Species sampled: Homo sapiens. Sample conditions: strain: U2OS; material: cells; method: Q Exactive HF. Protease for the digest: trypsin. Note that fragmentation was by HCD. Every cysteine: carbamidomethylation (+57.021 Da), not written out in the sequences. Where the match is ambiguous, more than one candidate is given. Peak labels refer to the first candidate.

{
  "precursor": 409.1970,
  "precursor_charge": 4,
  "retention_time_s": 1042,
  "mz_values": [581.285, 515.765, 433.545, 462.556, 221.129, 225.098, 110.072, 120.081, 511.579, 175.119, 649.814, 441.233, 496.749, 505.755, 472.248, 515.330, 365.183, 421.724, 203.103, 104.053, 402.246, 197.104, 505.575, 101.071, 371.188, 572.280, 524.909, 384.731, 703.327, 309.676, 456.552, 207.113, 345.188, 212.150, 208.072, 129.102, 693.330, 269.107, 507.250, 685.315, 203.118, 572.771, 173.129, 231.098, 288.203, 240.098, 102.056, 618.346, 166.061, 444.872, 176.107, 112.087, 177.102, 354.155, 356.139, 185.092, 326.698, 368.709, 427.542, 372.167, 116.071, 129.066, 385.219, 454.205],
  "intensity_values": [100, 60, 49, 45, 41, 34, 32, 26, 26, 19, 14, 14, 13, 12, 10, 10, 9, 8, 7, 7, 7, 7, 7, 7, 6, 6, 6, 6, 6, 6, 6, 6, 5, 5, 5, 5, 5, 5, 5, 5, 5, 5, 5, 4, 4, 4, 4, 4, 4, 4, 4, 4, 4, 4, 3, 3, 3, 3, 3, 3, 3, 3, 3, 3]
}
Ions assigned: 581.285 y9²⁺, 515.765 y8²⁺, 433.545 y10³⁺, 462.556 y11³⁺, 221.129 a2, 225.098 internal-SH, 110.072 immonium H, 120.081 immonium F, 511.579 y12³⁺, 175.119 y1, 649.814 y10²⁺, 472.248 y7²⁺, 365.183 y5²⁺, 421.724 y6²⁺, 104.053 immonium M, 197.104 internal-SH-CO, 572.280 y9-H2O²⁺, 693.330 y11²⁺, 269.107 internal-HM, 507.250 y8-NH3²⁺, 572.771 y9-NH3²⁺, 112.087 immonium R-NH3, 354.155 internal-FSH-H2O, 356.139 internal-SHM, 372.167 internal-FSH
Putative peptide: TFSHMSTLTCHRR, probability 99%
PTMs: only the fixed ones; Molecular formula: C67H108N24O20S2; Mass error: -1.5 ppm; Explained intensity: 71%; From protein: Zinc finger protein 525 (ZNF525, Q8N782); Location: 391-403; Species: Homo sapiens; Neutral mass: 1632.759 Da